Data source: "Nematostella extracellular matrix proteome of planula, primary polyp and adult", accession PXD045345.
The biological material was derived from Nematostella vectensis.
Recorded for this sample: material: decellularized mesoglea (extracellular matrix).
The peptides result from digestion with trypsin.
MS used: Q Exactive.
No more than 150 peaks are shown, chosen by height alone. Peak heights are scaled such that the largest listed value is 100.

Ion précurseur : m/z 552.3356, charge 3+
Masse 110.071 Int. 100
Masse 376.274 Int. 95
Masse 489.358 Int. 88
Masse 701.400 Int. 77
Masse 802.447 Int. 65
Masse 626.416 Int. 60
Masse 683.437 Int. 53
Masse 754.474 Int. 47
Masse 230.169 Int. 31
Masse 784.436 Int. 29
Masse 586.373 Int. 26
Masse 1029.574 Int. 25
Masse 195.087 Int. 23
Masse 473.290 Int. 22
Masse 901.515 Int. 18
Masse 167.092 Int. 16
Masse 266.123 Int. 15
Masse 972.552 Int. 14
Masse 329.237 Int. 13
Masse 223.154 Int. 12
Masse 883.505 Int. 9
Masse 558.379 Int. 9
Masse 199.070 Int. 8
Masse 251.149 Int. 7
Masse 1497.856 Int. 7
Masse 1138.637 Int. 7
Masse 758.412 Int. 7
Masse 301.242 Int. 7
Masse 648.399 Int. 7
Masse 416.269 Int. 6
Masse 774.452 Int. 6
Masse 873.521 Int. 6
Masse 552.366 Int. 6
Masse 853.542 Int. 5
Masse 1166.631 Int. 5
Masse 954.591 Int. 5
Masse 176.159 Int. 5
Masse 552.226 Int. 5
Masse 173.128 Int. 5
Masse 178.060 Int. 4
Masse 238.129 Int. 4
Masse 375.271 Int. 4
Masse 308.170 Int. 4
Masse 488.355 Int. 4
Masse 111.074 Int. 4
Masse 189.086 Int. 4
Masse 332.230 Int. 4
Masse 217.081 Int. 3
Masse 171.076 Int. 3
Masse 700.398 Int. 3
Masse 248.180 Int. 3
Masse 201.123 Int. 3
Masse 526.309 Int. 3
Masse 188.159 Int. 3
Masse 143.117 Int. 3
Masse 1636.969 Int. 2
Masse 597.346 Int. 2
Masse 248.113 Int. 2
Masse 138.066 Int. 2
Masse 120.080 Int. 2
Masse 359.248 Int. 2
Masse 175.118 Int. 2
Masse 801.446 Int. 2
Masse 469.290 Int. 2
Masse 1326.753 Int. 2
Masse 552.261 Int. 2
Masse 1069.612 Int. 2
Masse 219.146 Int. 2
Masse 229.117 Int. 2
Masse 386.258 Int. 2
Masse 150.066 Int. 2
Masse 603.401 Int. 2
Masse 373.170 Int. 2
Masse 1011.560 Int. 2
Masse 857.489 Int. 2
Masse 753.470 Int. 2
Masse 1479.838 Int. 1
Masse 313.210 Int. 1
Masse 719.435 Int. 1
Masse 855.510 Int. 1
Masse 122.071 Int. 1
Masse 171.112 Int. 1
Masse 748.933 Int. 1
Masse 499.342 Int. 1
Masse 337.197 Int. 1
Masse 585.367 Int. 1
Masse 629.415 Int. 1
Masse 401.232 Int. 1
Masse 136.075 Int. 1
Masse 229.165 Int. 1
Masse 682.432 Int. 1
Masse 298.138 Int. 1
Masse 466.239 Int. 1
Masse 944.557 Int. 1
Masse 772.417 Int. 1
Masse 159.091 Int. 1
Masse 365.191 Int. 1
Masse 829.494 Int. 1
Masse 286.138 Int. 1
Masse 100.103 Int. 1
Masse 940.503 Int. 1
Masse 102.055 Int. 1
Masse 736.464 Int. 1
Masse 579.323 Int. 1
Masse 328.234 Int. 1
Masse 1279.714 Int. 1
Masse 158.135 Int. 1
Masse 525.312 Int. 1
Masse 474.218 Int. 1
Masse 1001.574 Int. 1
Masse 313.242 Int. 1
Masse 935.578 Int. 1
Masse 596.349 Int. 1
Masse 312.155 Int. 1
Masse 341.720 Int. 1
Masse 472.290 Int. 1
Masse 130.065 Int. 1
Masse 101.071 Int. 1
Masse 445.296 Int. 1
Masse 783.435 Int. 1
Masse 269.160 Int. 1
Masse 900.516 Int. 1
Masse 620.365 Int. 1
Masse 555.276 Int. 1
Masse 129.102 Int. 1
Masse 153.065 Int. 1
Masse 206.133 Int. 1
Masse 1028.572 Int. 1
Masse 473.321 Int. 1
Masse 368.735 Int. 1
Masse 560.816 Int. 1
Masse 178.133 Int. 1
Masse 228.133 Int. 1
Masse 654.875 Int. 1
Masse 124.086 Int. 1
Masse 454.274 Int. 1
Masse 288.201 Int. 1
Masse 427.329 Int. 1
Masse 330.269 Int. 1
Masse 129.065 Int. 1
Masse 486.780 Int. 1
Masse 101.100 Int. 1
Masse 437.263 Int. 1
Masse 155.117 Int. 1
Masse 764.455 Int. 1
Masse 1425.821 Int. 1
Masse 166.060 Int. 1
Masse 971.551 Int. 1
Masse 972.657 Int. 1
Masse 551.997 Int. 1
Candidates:
* [+229.1629]-VSGIDTVAGHIK[+229.1629] (firm)
Modified residues: a TMT 6/10/11-plex tag on the N-terminus and a TMT 6/10/11-plex tag on K12
Chemical formula: C68[13C]8H129N17[15N]2O21
Error: +1.8 ppm
Protein: Sarcosine dehydrogenase, mitochondrial (NEMVEDRAFT_v1g174872, A7SVT6)
Protein positions: 246-257
Protein's organism: Nematostella vectensis
Order not shown by the fragments: none
Peak annotations: {"376.27": "y1+", "489.36": "y2+", "626.42": "y3+", "683.44": "y4+", "754.47": "y5+", "853.54": "y6+", "954.59": "y7+", "1069.61": "y8+", "620.37": "y10++", "1326.75": "y11+", "329.24": "b1+", "416.27": "b2+", "473.29": "b3+", "586.37": "b4+", "701.40": "b5+", "802.45": "b6+", "901.52": "b7+", "972.55": "b8+", "1029.57": "b9+", "1166.63": "b10+", "1279.71": "b11+", "359.25": "y1-NH3+", "469.29": "y7-NH3++", "526.31": "y8-H2O++", "654.88": "y11-H2O++", "784.44": "b6-H2O+", "883.51": "b7-H2O+", "1011.56": "b9-H2O+", "301.24": "a1+", "445.30": "a3+", "558.38": "a4+", "774.45": "a6+", "873.52": "a7+", "944.56": "a8+", "1001.57": "a9+", "1138.64": "a10+", "101.07": "internal-AG-CO", "129.07": "internal-AG", "143.12": "internal-GI-CO", "167.09": "internal-GH-CO", "171.11": "internal-GI", "173.13": "internal-TV-CO", "189.09": "internal-DT-CO", "195.09": "internal-GH", "199.07": "internal-DT-H2O", "201.12": "internal-TV", "217.08": "internal-DT", "223.15": "internal-HI-CO", "228.13": "internal-VAG", "229.12": "internal-ID", "251.15": "internal-HI", "266.12": "internal-AGH", "286.14": "internal-GID", "308.17": "internal-GHI", "365.19": "internal-VAGH", "373.17": "internal-SGID", "110.07": "imm H", "230.17": "whole tag", "111.07": "imm H iso1"}